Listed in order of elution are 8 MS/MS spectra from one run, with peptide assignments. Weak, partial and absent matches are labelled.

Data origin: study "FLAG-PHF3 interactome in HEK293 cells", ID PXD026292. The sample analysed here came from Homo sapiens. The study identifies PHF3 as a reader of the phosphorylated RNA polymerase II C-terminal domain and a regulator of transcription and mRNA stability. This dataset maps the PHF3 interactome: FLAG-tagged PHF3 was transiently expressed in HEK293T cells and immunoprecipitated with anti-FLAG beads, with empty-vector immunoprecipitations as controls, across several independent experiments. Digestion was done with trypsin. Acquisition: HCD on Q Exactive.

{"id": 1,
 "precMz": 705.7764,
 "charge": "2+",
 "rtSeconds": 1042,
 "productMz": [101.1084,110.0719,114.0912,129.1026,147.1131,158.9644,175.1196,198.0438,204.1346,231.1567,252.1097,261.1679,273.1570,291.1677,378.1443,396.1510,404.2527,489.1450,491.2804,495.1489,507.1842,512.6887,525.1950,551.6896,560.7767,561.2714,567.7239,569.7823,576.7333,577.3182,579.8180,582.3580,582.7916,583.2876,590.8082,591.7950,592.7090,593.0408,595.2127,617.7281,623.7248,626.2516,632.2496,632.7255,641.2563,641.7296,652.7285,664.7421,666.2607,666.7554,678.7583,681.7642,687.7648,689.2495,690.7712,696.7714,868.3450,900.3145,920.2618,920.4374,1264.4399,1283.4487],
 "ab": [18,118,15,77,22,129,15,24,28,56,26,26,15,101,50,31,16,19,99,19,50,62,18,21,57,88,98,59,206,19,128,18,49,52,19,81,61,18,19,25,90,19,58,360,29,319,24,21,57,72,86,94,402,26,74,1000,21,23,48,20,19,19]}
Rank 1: EEHEQNDSISGK and a calcium ion in place of two protons (+37.947 Da), position not fixed by the fragments
P(correct): 0.90
What each peak is: 101.1084 = imm K | 110.0719 = imm H | 129.1026 = y1-18 | 147.1131 = y1 | 204.1346 = y2 | 273.1570 = y3-18 | 291.1677 = y3 | 378.1443 = b3-18 | 396.1510 = b3 | 404.2527 = y4 | 491.2804 = y5 | 495.1489 = b8-18^2+ | 507.1842 = b4-18 | 525.1950 = b4 | 551.6896 = b9-18^2+ | 567.7239 = y10-18^2+ | 576.7333 = y10^2+ | 595.2127 = b10-18^2+ | 623.7248 = b11-18^2+ | 626.2516 = y6-18 | 632.2496 = y11-18^2+ | 632.7255 = b11^2+ | 641.2563 = y11^2+ | 696.7714 = prec-18^2+ | 868.3450 = y8-18 | 920.2618 = b7 | 1264.4399 = b11

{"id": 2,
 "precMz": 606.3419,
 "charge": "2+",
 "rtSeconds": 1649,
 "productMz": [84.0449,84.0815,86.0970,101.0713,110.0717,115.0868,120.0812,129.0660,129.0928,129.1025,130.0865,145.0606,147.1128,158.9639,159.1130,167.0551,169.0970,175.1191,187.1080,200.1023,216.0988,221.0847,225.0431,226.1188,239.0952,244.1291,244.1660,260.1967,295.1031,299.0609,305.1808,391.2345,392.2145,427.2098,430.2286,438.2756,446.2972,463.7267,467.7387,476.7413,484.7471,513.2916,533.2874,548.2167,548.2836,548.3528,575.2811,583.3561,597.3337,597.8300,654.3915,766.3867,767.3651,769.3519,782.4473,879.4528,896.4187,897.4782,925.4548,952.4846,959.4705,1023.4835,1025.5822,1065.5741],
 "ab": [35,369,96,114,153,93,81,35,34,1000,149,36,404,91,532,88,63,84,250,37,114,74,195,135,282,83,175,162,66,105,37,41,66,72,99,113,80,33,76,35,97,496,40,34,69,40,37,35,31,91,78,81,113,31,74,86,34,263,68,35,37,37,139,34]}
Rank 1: SVKN[Deamidated]QAHSVLK
P(correct): 0.99
Modified residues: deamidation on N4
What each peak is: 84.0449 = imm Q-17 | 84.0815 = imm K-17 | 86.0970 = imm L/I | 101.0713 = imm Q | 110.0717 = imm H | 129.1025 = y1-18 | 130.0865 = y1-17 | 147.1128 = y1 | 159.1130 = a2 | 169.0970 = b2-18 | 187.1080 = b2 | 200.1023 = internal-QA | 244.1291 = internal-KN[Deamidated] | 260.1967 = y2 | 427.2098 = b8^2+ | 430.2286 = b4 | 446.2972 = y4 | 467.7387 = b9-18^2+ | 476.7413 = b9^2+ | 513.2916 = y9^2+ | 533.2874 = b10^2+ | 583.3561 = y5 | 597.3337 = prec-18^2+ | 597.8300 = prec-17^2+ | 654.3915 = y6 | 766.3867 = b7 | 782.4473 = y7 | 897.4782 = y8 | 952.4846 = b9 | 1025.5822 = y9 | 1065.5741 = b10

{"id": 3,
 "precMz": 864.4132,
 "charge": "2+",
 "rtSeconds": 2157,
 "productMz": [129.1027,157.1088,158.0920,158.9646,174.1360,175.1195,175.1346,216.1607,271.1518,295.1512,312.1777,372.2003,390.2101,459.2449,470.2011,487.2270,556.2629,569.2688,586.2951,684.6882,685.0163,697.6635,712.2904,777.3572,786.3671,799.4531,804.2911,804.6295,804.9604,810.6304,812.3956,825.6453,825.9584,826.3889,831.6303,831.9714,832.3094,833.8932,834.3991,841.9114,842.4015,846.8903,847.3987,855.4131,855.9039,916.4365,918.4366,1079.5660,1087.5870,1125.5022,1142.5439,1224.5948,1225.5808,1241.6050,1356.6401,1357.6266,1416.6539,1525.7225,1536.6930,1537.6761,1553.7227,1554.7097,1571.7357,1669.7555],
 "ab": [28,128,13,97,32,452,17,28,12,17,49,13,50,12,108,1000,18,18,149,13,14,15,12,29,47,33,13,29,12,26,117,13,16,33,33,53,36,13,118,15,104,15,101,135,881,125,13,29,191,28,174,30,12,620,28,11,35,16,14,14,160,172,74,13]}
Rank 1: RNTDVPESQQNFHR
P(correct): 0.99
Modified residues: none
What each peak is: 157.1088 = y1-18 | 158.0920 = y1-17 | 175.1195 = y1 | 271.1518 = b2 | 295.1512 = y2-17 | 312.1777 = y2 | 372.2003 = b3 | 459.2449 = y3 | 470.2011 = b4-17 | 487.2270 = b4 | 556.2629 = y4-17 | 569.2688 = b5-17 | 586.2951 = b5 | 777.3572 = b13^2+ | 786.3671 = y13^2+ | 812.3956 = b7 | 855.4131 = prec-18^2+ | 855.9039 = prec-17^2+ | 916.4365 = y7 | 1125.5022 = y9-17 | 1142.5439 = y9 | 1224.5948 = y10-17 | 1241.6050 = y10 | 1356.6401 = y11 | 1416.6539 = b12 | 1525.7225 = a13 | 1536.6930 = b13-17 | 1553.7227 = b13 | 1554.7097 = y13-17 | 1571.7357 = y13

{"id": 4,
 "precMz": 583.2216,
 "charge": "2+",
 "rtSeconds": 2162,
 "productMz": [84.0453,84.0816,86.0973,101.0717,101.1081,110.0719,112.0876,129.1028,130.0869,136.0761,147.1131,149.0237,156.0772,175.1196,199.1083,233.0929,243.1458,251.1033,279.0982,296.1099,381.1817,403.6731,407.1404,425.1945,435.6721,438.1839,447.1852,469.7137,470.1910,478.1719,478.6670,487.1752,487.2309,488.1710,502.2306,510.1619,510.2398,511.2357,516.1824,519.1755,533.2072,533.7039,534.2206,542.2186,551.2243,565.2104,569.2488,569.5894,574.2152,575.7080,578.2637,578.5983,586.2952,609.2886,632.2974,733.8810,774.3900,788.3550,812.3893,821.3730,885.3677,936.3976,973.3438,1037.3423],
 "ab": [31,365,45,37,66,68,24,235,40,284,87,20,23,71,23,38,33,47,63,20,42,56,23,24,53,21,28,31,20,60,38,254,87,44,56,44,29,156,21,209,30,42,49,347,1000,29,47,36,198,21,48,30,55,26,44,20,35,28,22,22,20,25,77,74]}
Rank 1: KNEALM[Oxidation]EC[Methylthio]K with a calcium ion in place of two protons (+37.947 Da) (unlocalised)
P(correct): 0.25
Not ruled out: another sequence or form - 0.75
What each peak is: 84.0453 = imm E-18 | 84.0816 = imm K-17 | 86.0973 = imm L/I | 101.1081 = a1 | 129.1028 = y1-18 | 130.0869 = y1-17 | 147.1131 = y1 | 243.1458 = b2 | 296.1099 = y2 | 435.6721 = b7^2+ | 487.1752 = y8-64^2+ | 519.1755 = y8^2+ | 551.2243 = prec-64^2+ | 574.2152 = prec-18^2+ | 973.3438 = y8-64 | 1037.3423 = y8

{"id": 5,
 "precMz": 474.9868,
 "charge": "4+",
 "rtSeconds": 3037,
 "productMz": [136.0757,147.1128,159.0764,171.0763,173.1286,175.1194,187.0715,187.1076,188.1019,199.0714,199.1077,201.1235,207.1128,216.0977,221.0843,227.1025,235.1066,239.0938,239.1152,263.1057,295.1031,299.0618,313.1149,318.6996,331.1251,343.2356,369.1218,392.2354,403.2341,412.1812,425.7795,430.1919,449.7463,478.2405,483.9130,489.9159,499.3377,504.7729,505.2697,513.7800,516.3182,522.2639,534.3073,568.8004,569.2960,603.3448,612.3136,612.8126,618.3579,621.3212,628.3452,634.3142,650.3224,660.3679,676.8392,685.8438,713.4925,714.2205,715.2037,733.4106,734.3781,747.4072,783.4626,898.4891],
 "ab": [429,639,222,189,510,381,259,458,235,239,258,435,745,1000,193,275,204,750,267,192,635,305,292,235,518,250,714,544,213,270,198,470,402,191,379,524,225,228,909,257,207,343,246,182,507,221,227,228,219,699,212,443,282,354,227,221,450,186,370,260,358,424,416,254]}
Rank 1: NTDVPESQQN[Deamidated]FHRPVK
P(correct): 0.99
Modified residues: deamidation on N10
What each peak is: 147.1128 = y1 | 188.1019 = a2 | 199.0714 = b2-17 | 199.1077 = internal-PE-28 | 216.0977 = b2 | 227.1025 = internal-PE | 313.1149 = b3-18 | 318.6996 = y5^2+ | 331.1251 = b3 | 343.2356 = y3 | 392.2354 = y6^2+ | 412.1812 = b4-18 | 430.1919 = b4 | 449.7463 = y7^2+ | 489.9159 = y12^3+ | 499.3377 = y4 | 505.2697 = y8-17^2+ | 513.7800 = y8^2+ | 569.2960 = y9-17^2+ | 612.3136 = y10-18^2+ | 612.8126 = y10-17^2+ | 621.3212 = y10^2+ | 676.8392 = y11-18^2+ | 685.8438 = y11^2+ | 734.3781 = y12^2+ | 783.4626 = y6 | 898.4891 = y7

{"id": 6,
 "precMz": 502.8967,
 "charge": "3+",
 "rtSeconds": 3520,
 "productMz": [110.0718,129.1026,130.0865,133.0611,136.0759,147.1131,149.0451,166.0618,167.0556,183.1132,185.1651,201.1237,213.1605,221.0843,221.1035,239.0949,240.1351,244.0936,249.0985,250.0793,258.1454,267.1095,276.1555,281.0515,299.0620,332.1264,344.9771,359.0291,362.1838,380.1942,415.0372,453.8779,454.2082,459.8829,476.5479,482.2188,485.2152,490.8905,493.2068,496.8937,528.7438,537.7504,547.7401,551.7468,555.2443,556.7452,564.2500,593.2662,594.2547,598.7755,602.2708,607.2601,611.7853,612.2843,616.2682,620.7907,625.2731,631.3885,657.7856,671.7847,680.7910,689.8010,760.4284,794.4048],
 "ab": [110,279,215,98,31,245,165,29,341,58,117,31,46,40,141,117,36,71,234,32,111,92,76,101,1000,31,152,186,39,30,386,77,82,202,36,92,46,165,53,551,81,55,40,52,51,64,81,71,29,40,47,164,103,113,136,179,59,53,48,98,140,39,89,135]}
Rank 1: EHLTEQINVEEK and a calcium ion in place of two protons (+37.947 Da), position not fixed by the fragments
P(correct): 0.35
Not ruled out: another sequence or form - 0.65
What each peak is: 110.0718 = imm H | 129.1026 = y1-18 | 130.0865 = y1-17 | 147.1131 = y1 | 249.0985 = b2-18 | 258.1454 = y2-18 | 267.1095 = b2 | 276.1555 = y2 | 362.1838 = b3-18 | 380.1942 = b3 | 459.8829 = y11^3+ | 493.2068 = b8-18^2+ | 496.8937 = prec-18^3+ | 551.7468 = b9^2+ | 555.2443 = y9-18^2+ | 564.2500 = y9^2+ | 607.2601 = b10-18^2+ | 611.7853 = y10-18^2+ | 612.2843 = y10-17^2+ | 616.2682 = b10^2+ | 620.7907 = y10^2+ | 671.7847 = b11-18^2+ | 680.7910 = b11^2+

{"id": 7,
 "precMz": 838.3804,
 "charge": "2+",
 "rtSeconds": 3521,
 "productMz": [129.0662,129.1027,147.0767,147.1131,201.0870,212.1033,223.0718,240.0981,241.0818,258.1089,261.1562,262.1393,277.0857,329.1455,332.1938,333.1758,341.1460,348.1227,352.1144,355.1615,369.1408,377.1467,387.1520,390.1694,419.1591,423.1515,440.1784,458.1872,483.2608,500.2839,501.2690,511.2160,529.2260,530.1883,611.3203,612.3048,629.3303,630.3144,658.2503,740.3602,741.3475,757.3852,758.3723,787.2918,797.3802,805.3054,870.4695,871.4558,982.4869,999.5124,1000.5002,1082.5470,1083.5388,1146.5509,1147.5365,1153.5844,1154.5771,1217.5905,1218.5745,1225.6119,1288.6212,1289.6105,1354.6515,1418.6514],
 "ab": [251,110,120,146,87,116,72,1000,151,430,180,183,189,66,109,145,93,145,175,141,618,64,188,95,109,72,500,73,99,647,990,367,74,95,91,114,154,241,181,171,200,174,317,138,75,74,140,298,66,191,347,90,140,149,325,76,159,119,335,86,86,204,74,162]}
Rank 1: EQEAAM[Oxidation]EIQEPAAN[Deamidated]K
P(correct): 0.80
Not ruled out: EQEAAM[Oxidation]EIQ[Deamidated]EPAANK - 0.05
These differ only in where the modification sits.
What each peak is under the best match: 129.1027 = y1-18 | 147.1131 = y1 | 201.0870 = internal-EA | 240.0981 = b2-18 | 241.0818 = b2-17 | 258.1089 = b2 | 262.1393 = y2 | 277.0857 = internal-M[Oxidation]E | 329.1455 = internal-QEA | 333.1758 = y3 | 348.1227 = internal-AM[Oxidation]E | 355.1615 = internal-QEP | 369.1408 = b3-18 | 387.1520 = b3 | 390.1694 = internal-M[Oxidation]EI | 419.1591 = internal-EAAM[Oxidation] | 440.1784 = b4-18 | 458.1872 = b4 | 501.2690 = y5 | 511.2160 = b5-18 | 529.2260 = b5 | 612.3048 = y6-18 | 630.3144 = y6 | 658.2503 = b6-18 | 740.3602 = y7-18 | 741.3475 = y7-17 | 758.3723 = y7 | 787.2918 = b7-18 | 805.3054 = b7 | 871.4558 = y8 | 982.4869 = y9-18 | 1000.5002 = y9 | 1083.5388 = y10-64 | 1147.5365 = y10 | 1154.5771 = y11-64 | 1218.5745 = y11 | 1225.6119 = y12-64 | 1289.6105 = y12 | 1354.6515 = y13-64 | 1418.6514 = y13

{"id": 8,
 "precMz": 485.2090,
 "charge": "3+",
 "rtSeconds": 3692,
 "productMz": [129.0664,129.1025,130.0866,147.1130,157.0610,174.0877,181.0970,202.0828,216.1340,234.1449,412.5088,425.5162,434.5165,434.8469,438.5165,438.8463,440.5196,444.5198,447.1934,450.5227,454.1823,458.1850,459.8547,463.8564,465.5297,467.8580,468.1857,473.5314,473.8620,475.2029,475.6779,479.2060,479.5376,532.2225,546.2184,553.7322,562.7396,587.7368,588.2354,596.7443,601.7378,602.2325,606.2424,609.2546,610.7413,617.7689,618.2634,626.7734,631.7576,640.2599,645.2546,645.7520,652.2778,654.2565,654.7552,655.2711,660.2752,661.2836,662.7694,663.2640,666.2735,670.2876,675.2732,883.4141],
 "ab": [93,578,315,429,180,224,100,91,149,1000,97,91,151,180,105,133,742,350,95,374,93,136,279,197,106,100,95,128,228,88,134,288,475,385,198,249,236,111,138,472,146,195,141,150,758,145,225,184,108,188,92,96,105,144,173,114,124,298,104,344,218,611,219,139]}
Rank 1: NSQSSSVSYLESK and a calcium ion in place of two protons (+37.947 Da), position not fixed by the fragments
P(correct): 0.40
Not ruled out: another sequence or form - 0.60
What each peak is: 129.1025 = y1-18 | 130.0866 = y1-17 | 147.1130 = y1 | 174.0877 = a2 | 202.0828 = b2 | 216.1340 = y2-18 | 234.1449 = y2 | 447.1934 = y12^3+ | 479.2060 = prec-18^3+ | 479.5376 = prec-17^3+ | 553.7322 = y10-18^2+ | 562.7396 = y10^2+ | 617.7689 = y11-18^2+ | 618.2634 = y11-17^2+ | 626.7734 = y11^2+ | 661.2836 = y12-18^2+ | 670.2876 = y12^2+